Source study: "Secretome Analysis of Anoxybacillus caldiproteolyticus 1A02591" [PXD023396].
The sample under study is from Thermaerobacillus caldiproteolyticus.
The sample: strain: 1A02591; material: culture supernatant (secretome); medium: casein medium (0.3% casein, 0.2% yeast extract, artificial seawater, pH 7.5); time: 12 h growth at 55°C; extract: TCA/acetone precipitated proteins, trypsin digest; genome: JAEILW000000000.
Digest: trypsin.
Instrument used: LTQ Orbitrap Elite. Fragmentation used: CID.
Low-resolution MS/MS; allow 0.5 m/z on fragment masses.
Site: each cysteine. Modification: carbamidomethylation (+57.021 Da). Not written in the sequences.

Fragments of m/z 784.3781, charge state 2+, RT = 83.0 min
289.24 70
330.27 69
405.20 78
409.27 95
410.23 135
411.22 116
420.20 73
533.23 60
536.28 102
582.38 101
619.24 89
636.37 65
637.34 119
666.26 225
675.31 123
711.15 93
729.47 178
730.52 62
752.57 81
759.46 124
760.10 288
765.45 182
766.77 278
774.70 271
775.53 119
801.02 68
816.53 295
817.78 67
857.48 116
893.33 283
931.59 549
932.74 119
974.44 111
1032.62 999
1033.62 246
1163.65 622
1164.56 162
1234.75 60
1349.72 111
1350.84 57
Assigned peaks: y3 (289.24), y4 (420.20), y5 (533.23), y7 (729.47), y8 (816.53), y9 (931.59), y10 (1032.62), y11 (1163.65), y11++ (582.38), y12 (1234.75), y13 (1349.72), y13++ (675.31), y14++ (711.15), b4 (405.20), b5 (536.28), b6 (637.34), b6-H2O (619.24), y7 iso1 (730.52), y9 iso1 (932.74), y10 iso1 (1033.62), y11 iso1 (1164.56), y13 iso1 (1350.84)
Best hit: FAN(+0.98)AMTDSPVLMAAK, probability 98%
Mods: deamidation on N3 | Formula: C68H110N16O22S2 | Monoisotopic mass: 1566.7422 Da | Precursor error: -0.4 ppm | Explained intensity: 62% | Bonds covered: 11 of 14 | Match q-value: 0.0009 | From protein: Dipicolinate synthase subunit B (HNR31_000709, A0A7W0BZB1) | Location: 101-115 | Taxon: Thermaerobacillus caldiproteolyticus | Neutral mass: 1566.742 Da | Order taken from the database: P9-V10, A13-K15